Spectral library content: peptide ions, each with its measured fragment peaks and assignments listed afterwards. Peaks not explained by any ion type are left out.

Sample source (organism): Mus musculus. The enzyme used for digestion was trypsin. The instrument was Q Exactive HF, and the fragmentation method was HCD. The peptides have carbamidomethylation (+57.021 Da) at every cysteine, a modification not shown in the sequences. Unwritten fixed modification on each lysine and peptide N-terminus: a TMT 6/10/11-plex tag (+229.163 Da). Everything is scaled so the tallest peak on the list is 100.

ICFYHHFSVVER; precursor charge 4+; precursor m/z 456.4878
120.08[100] [immonium F]
133.04[10] [immonium C(cam)]
136.08[29] [immonium Y]
157.11[2] [y1-H2O]
158.09[10] [y1-NH3]
175.12[48] [y1]
201.12[3] [int(VE-CO)]
229.12[7] [int(VE)]
230.17[33] [tag ion]
247.13[6] [int(HH-CO)]
257.14[8] [int(HF-CO)]
273.13[3] [int(YH-CO)]
275.13[6] [int(HH)]
285.13[11] [int(HF)]
286.15[2] [y2-H2O]
286.18[2] [int(SVV)]
287.13[10] [y2-NH3]
301.13[7] [int(YH)]
304.16[17] [y2]
315.26[16] [a1]
343.25[30] [b1]
354.16[2] [int(HFS-H2O)]
372.17[2] [int(HFS)]
386.20[2] [y3-NH3]
403.23[38] [y3]
475.29[7] [a2]
502.30[11] [y4]
503.28[25] [b2]
589.33[11] [y5]
622.36[7] [a3]
650.35[20] [b3]
736.40[11] [y6]
785.42[8] [a4]
813.42[20] [b4]
873.46[6] [y7]
922.48[10] [a5]
950.48[13] [b5]
Posterior probability: 99%